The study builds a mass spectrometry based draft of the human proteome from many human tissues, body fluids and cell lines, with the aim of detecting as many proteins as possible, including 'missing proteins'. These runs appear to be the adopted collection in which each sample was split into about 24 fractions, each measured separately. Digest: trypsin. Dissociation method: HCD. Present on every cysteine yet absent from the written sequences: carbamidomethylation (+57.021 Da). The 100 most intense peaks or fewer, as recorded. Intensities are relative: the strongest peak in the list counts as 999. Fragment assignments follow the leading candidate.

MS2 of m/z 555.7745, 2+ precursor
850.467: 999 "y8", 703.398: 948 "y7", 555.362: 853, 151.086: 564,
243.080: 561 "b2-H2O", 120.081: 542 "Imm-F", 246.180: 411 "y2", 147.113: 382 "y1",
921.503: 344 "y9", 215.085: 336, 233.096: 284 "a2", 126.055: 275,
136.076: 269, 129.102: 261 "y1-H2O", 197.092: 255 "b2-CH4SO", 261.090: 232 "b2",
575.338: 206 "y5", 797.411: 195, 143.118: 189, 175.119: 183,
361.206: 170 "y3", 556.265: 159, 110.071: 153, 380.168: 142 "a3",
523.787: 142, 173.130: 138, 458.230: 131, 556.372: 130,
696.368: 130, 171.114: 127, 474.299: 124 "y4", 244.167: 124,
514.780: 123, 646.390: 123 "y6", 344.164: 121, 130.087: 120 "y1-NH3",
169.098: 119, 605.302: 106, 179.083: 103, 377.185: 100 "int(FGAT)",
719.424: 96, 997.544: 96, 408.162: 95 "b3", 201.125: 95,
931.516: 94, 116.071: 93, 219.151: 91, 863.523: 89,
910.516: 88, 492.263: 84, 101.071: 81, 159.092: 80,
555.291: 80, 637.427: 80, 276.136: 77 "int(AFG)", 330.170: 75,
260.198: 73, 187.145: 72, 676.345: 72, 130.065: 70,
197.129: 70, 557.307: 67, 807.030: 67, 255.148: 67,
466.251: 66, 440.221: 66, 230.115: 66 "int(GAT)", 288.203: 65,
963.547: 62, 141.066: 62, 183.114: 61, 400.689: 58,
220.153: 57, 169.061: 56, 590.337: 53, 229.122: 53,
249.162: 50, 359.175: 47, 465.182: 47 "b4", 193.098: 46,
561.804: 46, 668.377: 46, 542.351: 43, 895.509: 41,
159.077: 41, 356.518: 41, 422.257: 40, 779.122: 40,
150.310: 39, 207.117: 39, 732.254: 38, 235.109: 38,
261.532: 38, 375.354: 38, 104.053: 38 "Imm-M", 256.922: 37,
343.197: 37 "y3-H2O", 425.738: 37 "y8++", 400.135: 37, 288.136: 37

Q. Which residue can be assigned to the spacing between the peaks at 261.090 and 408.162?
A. Measured gap 147.072 versus residue mass 147.068: a match to phenylalanine (F).

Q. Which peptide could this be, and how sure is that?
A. [Acetyl]-M[Oxidation]AFGATLDVK
ID confidence: 90%
Other contenders: -

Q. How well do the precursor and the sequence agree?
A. Theoretical m/z = 555.7786, thus error = -7.4 ppm.

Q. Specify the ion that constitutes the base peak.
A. m/z 850.467 corresponds to y8, i.e. the last 8 residues (FGATLDVK), charge 1+.

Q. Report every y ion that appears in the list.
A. y1, y2, y3, y4, y5, y6, y7, y8 and y9.

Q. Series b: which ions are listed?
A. b2, b3 and b4.